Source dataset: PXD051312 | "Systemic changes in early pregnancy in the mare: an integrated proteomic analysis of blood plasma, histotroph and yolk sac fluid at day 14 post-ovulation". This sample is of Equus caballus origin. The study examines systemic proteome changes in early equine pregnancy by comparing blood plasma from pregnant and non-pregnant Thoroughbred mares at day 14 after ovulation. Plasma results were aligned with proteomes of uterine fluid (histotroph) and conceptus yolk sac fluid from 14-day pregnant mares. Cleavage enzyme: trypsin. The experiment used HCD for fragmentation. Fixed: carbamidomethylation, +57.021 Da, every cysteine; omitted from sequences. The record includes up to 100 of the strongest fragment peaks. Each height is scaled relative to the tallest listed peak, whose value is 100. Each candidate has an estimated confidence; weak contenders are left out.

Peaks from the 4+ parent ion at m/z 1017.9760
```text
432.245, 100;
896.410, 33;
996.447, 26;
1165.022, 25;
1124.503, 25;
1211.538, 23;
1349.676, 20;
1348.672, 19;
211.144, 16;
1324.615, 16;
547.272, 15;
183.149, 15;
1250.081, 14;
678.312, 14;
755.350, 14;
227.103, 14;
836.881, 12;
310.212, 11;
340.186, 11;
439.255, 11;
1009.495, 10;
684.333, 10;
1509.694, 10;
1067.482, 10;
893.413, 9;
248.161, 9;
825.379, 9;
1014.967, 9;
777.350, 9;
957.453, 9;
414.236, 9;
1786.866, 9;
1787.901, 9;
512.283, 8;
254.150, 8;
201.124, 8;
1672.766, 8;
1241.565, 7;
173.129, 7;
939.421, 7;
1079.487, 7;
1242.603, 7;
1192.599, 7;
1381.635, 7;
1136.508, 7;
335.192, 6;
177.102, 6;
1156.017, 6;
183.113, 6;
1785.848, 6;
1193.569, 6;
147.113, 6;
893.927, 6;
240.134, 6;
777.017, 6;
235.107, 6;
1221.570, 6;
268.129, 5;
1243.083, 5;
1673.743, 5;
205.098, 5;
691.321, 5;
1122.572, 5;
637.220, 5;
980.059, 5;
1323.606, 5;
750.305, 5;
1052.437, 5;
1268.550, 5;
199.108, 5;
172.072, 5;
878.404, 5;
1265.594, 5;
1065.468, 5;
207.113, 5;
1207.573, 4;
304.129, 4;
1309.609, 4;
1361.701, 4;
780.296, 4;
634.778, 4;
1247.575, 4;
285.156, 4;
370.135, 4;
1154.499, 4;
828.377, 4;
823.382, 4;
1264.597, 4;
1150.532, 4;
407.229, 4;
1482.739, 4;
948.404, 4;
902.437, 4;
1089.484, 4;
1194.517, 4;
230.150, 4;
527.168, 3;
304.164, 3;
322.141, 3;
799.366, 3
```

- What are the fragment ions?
  - 147.113: y1 +K
- 248.161: y2 +T
- 335.192: y3 +S
- 432.245: y4 +P
- 547.272: y5 +D
- 678.312: y6 +M
- 825.379: y7 +F
- 939.421: y8 +N
- 996.447: y9 +G
- 1067.482: y10 +A
- 1124.503: y11 +G
- 1211.538: y12 +S
- 1324.615: y13 +L
- 201.124: b2 +VT
- 1154.499: b10
- 1268.550: b11 +N
- 634.778: b11++
- 1381.635: b12 +L
- 691.321: b12++
- 1509.694: b13 +Q
- 755.350: b13++
- 1672.766: b14 +Y
- 836.881: b14++
- 1785.848: b15 +L
- 957.453: b16++ +Q
- 1014.967: b17++ +D
- 1079.487: b18++ +E
- 1136.508: b19++ +N
- 1165.022: b20++ +G
- 777.017: b20+++
- 1221.570: b21++ +I
- 1250.081: b22++ +G
- 1323.606: b23++ +F
- 230.150: y2-H2O
- 414.236: y4-H2O
- 1194.517: y12-NH3
- 183.113: b2-H2O
- 254.150: b3-H2O
- 1156.017: b20-H2O++
- 1241.565: b22-NH3++
- 173.129: a2
- 172.072: int. NG
- 177.102: int. GF-CO
- 205.098: int. GF
- 207.113: int. AY-CO
- 235.107: int. AY
- 285.156: int. NGI
- 304.164: int. GFV
- 777.350: b20+++ isotope
- 1786.866: b15 isotope

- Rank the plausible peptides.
  VTAYLCGHDHNLQYLQDENGIGFVLSGAGNFMDPSTK
Estimated confidence: firm

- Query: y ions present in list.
  y1, y2, y3, y4, y5, y6, y7, y8, y9, y10, y11, y12 and y13.